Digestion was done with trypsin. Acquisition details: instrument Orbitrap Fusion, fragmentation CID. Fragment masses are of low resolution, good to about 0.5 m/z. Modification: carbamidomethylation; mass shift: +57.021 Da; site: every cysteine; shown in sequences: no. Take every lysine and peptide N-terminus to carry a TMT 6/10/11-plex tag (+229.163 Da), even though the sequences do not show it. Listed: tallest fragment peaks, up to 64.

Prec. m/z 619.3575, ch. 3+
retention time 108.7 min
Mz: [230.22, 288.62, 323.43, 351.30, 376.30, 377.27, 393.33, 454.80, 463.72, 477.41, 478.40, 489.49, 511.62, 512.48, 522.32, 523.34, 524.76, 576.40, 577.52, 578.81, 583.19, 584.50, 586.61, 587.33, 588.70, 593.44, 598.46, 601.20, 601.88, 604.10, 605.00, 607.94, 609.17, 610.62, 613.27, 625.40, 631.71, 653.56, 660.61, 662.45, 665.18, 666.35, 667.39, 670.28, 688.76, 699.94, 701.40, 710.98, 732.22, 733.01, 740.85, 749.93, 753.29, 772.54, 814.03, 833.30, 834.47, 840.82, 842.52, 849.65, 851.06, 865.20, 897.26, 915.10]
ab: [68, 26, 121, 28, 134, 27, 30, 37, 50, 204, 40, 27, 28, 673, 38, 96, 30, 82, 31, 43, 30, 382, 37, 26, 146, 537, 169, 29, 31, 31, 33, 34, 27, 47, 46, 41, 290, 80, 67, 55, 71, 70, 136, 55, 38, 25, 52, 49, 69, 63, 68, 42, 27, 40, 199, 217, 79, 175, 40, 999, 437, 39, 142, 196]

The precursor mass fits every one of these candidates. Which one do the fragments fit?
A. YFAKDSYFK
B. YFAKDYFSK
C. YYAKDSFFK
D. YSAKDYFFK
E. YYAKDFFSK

Best fit: D
Matching b and y ions: 6 for A, 6 for B, 8 for C, 13 for D and 6 for E.

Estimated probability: 99%
Peak identities:
- 512.48: b5²⁺
- 593.44: b6²⁺
- 833.30: y4
- 667.39: b7²⁺
- 376.30: y1
- 523.34: y2
- 653.56: y6²⁺
- 834.47: y4+i
- 670.28: y3
- 454.80: b4²⁺
- 393.33: b1
- 377.27: y1+i